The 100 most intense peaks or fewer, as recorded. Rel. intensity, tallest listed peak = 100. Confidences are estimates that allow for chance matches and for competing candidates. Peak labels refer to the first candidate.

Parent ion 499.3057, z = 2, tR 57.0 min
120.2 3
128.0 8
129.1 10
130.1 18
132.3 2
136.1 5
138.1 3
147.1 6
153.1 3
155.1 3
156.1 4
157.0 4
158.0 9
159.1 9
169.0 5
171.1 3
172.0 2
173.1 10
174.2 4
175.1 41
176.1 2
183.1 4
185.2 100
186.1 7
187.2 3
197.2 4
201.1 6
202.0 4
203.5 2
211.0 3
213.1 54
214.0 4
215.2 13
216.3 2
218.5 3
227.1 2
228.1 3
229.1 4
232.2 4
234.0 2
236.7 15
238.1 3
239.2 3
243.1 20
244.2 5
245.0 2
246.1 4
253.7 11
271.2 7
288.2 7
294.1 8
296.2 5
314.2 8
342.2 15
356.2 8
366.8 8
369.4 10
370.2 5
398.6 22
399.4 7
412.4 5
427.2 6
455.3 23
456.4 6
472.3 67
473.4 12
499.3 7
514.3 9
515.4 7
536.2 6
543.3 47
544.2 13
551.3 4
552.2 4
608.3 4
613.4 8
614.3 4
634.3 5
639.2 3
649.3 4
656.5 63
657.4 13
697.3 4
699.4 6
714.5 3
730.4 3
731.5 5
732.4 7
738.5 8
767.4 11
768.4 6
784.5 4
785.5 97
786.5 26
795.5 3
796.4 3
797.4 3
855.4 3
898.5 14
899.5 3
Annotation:
| m/z | ion |
|---|---|
| 158.0 | y1-NH3 |
| 175.1 | y1 |
| 185.2 | a2 |
| 213.1 | b2 |
| 236.7 | y4++ |
| 271.2 | y2-NH3 |
| 288.2 | y2 |
| 314.2 | a3 |
| 342.2 | b3 |
| 455.3 | b4 |
| 456.4 | b4 M+1 |
| 472.3 | y4 |
| 473.4 | y4 M+1 |
| 543.3 | y5 |
| 544.2 | y5 M+1 |
| 656.5 | y6 |
| 657.4 | y6 M+1 |
| 767.4 | y7-H2O |
| 785.5 | y7 |
| 786.5 | y7 M+1 |
| 898.5 | y8 |
| 899.5 | y8 M+1 |
Interpretation: VLELAPSLR
Assignment confidence: very high, 99%
Other possibilities: none in contention
Modified residues: none; Elemental formula: C45H80N12O13; Calculated monoisotopic mass: 996.5968 Da; Precursor error: +0.1 ppm; Observed mass: 996.597 Da; Order not fixed by the main ion series: P6-S7

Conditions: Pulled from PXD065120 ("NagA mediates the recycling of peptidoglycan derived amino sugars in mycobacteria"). organism=Mycolicibacterium smegmatis. Whole-cell proteomics of Mycobacterium smegmatis wild type and a nagA deletion mutant grown in 7H9 medium to mid-exponential phase. The study asks how loss of the GlcNAc-6-P deacetylase NagA changes cell wall related protein abundance. Conditions of this sample: material: whole cells; medium: Middlebrook 7H9; time: mid-exponential phase (OD600 0.8); genotype: nagA deletion mutant. Protein digestion was performed with trypsin. Source instrument: Orbitrap Fusion. Low-resolution MS/MS; allow 0.5 m/z on fragment masses.